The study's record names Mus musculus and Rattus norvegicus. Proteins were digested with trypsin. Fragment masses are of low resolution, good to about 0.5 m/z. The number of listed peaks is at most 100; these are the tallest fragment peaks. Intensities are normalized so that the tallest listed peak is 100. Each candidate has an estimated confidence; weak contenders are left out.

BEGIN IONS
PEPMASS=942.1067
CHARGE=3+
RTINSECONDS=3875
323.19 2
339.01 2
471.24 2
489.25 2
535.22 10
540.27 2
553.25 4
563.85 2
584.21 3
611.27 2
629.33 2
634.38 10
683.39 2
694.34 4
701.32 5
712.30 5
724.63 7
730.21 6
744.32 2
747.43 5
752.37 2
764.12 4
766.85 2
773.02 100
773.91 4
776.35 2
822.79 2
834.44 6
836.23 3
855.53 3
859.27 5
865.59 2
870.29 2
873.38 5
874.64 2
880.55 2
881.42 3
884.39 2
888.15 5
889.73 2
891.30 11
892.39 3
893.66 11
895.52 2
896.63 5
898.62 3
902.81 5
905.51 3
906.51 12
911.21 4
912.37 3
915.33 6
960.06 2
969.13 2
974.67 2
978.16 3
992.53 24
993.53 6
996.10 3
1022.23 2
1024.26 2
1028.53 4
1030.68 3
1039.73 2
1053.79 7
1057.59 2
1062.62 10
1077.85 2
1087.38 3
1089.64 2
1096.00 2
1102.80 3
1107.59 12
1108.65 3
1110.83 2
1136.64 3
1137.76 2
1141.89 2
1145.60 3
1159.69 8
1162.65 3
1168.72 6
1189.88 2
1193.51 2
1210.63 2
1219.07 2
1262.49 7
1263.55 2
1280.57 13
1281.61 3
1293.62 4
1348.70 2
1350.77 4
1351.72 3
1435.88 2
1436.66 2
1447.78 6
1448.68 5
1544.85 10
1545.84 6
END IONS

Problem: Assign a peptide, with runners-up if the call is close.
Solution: VGC(cam)ATPDPGSPPGSPPGWDSASLVSC(cam)LR, 98%

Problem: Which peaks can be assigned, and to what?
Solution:
471.24	b(5)-H2O
489.25	b(5)
535.22	y(4)
634.38	y(5)
701.32	b(7)
747.43	y(6)
773.02	y(14)++
834.44	y(7)
855.53	b(9)
893.66	y(17)++
905.51	y(8)
992.53	y(9)
993.53	y(9) 13C
996.10	b(21)++
1062.62	y(21)++
1089.64	y(10)-H2O
1096.00	b(23)++
1107.59	y(10)
1108.65	y(10) 13C
1145.60	b(24)++
1168.72	y(23)++
1193.51	b(13)
1219.07	y(24)++
1280.57	b(14)
1281.61	b(14) 13C
1293.62	y(11)
1350.77	y(12)
1351.72	y(12) 13C
1447.78	y(13)
1448.68	y(13) 13C
1544.85	y(14)
1545.84	y(14) 13C

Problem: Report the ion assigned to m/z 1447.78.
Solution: The identity of the m/z 1447.78 peak is y(13): the last 13 residues (PGWDSASLVSCLR), charge 1+.

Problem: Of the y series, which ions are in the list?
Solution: y4, y5, y6, y7, y8, y9, y10, y11, y12, y13, y14, y17, y21, y23 and y24.